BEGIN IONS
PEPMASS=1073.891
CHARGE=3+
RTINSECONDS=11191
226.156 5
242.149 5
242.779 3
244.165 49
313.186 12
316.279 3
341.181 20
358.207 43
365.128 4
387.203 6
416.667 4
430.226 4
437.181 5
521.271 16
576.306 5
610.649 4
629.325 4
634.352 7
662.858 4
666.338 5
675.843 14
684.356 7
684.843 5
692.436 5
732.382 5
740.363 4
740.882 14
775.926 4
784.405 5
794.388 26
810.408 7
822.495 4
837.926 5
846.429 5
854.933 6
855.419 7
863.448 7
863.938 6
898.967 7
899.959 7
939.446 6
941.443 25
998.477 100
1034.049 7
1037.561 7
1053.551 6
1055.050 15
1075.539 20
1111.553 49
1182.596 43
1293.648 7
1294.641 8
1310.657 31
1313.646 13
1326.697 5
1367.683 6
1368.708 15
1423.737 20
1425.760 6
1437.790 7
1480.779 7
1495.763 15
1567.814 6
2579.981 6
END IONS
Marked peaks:
y2-H2O	226.156
internal LQ	242.149
y2	244.165
internal ALQ	313.186
y3-NH3	341.181
y3	358.207
internal GFC[Carbamidomethyl]	365.128
y4	521.271
b10^2	576.306
y5	634.352
b12-NH3^2	675.843
b12^2	684.356
b13-NH3^2	732.382
b13^2	740.882
b14^2	784.405
y6	794.388
b7	822.495
b16-NH3^2	854.933
b16^2	863.448
b17^2	898.967
y7	941.443
y8	998.477
b9	1037.561
b20^2	1055.050
y9	1111.553
y10	1182.596
b24^2	1293.648
y11	1310.657
b12	1367.683
y12	1423.737
b13	1480.779
b14	1567.814
Interpretation: [Carbamyl]-VLKTHISSQNSELSSAALQALGFC[Carbamidomethyl]LYNPK - 99%
Share of listed intensity explained: 73%

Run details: This sample is of Homo sapiens origin. Recorded for this sample: strain: LoVo. Digest: trypsin. Fragmentation: HCD.